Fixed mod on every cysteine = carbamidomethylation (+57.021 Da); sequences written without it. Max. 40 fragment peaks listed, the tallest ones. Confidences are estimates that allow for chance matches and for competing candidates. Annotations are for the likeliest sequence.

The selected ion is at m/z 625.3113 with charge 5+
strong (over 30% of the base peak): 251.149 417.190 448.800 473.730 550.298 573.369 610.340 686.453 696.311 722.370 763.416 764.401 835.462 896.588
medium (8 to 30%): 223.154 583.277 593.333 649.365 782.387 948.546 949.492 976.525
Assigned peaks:
ion	m/z
y5	550.298
y6 +V	649.365
y7 +N	763.416
y8 +W	949.492
b2 +HL	251.149
b6	696.311
b7^2 +H	417.190
b8^2 +I	473.730
a2	223.154
Leading candidate: HLDGICHIYVSQHADLDKAWNVAFNAK (prob. 90%)
Mods: only the fixed ones
Monoisotopic mass: 3121.5192 Da
Precursor mass error: +0.3 ppm
Explained intensity: 45%
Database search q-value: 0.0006
Protein match: Gamma-glutamyl phosphate reductase (proA, Q88DL4)
Organism: Pseudomonas putida

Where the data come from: Origin (species): Pseudomonas putida KT2440. Recorded for this sample: strain: PaW85 (KT2440 isogenic); material: whole cells; genotype: rluA deletion; medium: M9 glucose + casamino acids; time: mid-log phase. The sample was digested using trypsin. The peptides were measured on LTQ Orbitrap XL.